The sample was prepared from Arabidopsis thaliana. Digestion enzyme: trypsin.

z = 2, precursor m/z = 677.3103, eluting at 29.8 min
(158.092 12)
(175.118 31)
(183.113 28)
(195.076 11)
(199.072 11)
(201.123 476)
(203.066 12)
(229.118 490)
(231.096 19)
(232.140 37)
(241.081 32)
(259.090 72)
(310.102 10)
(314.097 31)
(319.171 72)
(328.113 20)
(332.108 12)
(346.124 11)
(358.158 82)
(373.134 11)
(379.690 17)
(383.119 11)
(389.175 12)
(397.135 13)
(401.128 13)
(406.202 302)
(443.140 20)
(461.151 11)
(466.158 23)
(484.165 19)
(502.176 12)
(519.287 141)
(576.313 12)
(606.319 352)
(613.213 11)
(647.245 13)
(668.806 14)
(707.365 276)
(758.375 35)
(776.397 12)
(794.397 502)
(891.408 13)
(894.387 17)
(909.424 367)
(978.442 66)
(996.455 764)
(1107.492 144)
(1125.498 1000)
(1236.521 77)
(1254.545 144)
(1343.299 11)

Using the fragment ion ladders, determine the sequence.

Precursor m/z 677.3103, charge 2+, neutral mass 1352.606 Da.

y series, read from the C-terminus, beginning at water plus a proton (19.018):
y1 175.118: +156.100 = R
y2 232.140: +57.022 = G
y3 319.171: +87.031 = S
y4 406.202: +87.031 = S
y5 519.287: +113.085 = L/I
y6 606.319: +87.032 = S
y7 707.365: +101.046 = T
y8 794.397: +87.032 = S
y9 909.424: +115.027 = D
y10 996.455: +87.031 = S
y11 1125.498: +129.043 = E
y12 1254.545: +129.047 = E
Taking the last y ion from MH+ leaves 99.07 = V

The b-ion series, read from the N-terminus, with a start of 1.007 (one proton):
b2 229.118: +228.111 = a mass that would fit D + L/I, or E + V, or M + P
b3 358.158: +129.040 = E
b 647.245: +289.087 = a mass that would fit C + W

Assigned peptide VEESDSTSLSSGR, theoretical mass 1352.606 Da. The masses do not tell L from I, so that choice is not read from the ladders.

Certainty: firm
Ions assigned:
mz,ion
158.092,y1-NH3
175.118,y1
201.123,a2
203.066,SD internal
229.118,b2
231.096,EE-CO internal
232.140,y2
241.081,EE-H2O internal
259.090,EE internal
314.097,ESD-H2O internal
319.171,y3
328.113,EES-H2O internal
332.108,ESD internal
346.124,EES internal
358.158,b3
389.175,y4-NH3
406.202,y4
461.151,EESD internal
519.287,y5
606.319,y6
647.245,b6
707.365,y7
794.397,y8
891.408,y9-H2O
909.424,y9
978.442,y10-H2O
996.455,y10
1107.492,y11-H2O
1125.498,y11
1236.521,y12-H2O
1254.545,y12